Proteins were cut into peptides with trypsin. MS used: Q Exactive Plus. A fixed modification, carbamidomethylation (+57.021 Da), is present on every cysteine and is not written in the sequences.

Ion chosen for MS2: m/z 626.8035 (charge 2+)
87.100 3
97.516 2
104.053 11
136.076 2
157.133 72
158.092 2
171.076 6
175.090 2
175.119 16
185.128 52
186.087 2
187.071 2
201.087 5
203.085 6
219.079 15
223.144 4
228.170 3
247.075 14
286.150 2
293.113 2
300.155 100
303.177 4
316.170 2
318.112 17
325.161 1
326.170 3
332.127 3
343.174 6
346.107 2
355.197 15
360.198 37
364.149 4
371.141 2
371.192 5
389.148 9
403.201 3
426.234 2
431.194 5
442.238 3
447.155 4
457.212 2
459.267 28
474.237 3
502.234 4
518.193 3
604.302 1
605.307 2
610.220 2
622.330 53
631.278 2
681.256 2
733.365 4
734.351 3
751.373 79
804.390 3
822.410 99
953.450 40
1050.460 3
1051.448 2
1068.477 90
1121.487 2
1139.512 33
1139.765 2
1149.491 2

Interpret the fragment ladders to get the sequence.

Precursor record: m/z 626.8035 | charge 2+ | neutral mass 1251.592 Da.

Beginning at water plus a proton (19.018), read the y ions from the C-terminus:
y1 175.119: +156.101 = R
y2 303.177: +128.058 = Q
y3 360.198: +57.021 = G
y4 459.267: +99.069 = V
y5 622.330: +163.063 = Y
y6 751.373: +129.043 = E
y7 822.410: +71.037 = A
y8 953.450: +131.040 = M
y9 1068.477: +115.027 = D
y10 1139.512: +71.035 = A
Delta mass, final y ion to intact peptide (MH+): 113.09 = L/I

b series from the N-terminal end, starting value H+ (1.007):
b2 185.128: +184.121 = a gap consistent with A + L/I
b3 300.155: +115.027 = D
b4 431.194: +131.039 = M
b5 502.234: +71.040 = A
b6 631.278: +129.044 = E

Sequence matched: LADMAEYVGQR (theoretical mass 1251.592 Da). The mass differences alone cannot distinguish L from I.

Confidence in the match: firm, 99%
Peaks accounted for: 175.119 (y1), 303.177 (y2), 360.198 (y3), 459.267 (y4), 622.330 (y5), 751.373 (y6), 822.410 (y7), 953.450 (y8), 1068.477 (y9), 1139.512 (y10), 185.128 (b2), 300.155 (b3), 431.194 (b4), 502.234 (b5), 631.278 (b6), 158.092 (y1-17), 286.150 (y2-17), 343.174 (y3-17), 442.238 (y4-17), 605.307 (y5-17), 733.365 (y6-18), 734.351 (y6-17), 1050.460 (y9-18), 1051.448 (y9-17), 157.133 (a2), 403.201 (a4), 474.237 (a5), 175.090 (int. MA-28), 186.087 (int. GQ), 187.071 (int. AD), 201.087 (int. AE), 203.085 (int. MA), 219.079 (int. DM-28), 247.075 (int. DM), 293.113 (int. EY), 318.112 (int. ADM), 332.127 (int. MAE), 364.149 (int. AEY), 389.148 (int. ADMA), 447.155 (int. DMAE), 104.053 (immonium M), 136.076 (immonium Y)